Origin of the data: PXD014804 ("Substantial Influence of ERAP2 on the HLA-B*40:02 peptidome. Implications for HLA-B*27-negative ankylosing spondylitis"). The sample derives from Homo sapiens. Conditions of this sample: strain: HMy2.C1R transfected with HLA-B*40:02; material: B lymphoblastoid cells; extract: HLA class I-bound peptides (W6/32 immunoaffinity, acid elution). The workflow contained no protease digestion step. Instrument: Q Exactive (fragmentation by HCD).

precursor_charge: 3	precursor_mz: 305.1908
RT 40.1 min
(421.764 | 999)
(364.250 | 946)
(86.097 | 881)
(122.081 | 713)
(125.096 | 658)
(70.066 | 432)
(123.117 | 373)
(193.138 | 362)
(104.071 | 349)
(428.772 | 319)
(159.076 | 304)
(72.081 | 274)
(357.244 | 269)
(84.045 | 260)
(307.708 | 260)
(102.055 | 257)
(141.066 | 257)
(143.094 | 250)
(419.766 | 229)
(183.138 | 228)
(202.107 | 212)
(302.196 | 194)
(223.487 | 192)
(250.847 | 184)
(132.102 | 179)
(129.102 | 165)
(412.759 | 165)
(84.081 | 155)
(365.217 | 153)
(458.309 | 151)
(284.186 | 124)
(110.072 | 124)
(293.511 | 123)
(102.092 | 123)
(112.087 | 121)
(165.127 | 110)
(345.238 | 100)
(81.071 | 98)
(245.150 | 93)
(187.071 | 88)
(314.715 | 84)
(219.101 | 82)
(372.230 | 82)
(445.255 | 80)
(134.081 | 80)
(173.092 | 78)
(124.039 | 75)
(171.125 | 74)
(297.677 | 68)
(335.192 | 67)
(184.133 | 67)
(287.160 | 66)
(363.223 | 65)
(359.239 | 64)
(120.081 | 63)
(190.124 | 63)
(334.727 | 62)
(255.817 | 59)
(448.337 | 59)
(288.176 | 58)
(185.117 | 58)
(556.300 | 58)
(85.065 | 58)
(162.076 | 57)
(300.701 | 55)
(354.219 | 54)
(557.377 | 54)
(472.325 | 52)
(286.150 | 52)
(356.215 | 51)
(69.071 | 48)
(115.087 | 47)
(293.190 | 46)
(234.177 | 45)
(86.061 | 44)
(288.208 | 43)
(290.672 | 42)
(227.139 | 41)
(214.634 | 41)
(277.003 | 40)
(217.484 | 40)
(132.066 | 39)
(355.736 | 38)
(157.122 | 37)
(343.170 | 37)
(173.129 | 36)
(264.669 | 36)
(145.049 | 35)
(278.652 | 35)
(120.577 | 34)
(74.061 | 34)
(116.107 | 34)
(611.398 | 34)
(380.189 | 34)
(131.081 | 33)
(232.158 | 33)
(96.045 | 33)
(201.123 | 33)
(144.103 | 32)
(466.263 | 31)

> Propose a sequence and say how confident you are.
1. GERLVRAL [almost certain, 99%]

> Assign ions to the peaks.
132.102 -> y1, 359.239 -> y3, 458.309 -> y4, 364.250 -> y6²⁺, 428.772 -> y7²⁺, 187.071 -> b2, 343.170 -> b3, 356.215 -> b6²⁺, 355.736 -> y6-NH3²⁺, 419.766 -> y7-H2O²⁺, 159.076 -> a2, 72.081 -> immonium V, 84.045 -> immonium E-H2O, 86.097 -> immonium L/I, 102.055 -> immonium E, 112.087 -> immonium R-NH3

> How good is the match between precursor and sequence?
A theoretical m/z of 305.1908 puts the error at +0.1 ppm.

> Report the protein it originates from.
Vacuolar ATPase assembly protein VMA12 (VMA12, Q8N511), residues 8 to 15.

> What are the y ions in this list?
y1, y3, y4, y6 and y7.

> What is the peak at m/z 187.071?
Assignment for m/z 187.071: b2, i.e. the first 2 residues (GE), charge 1+.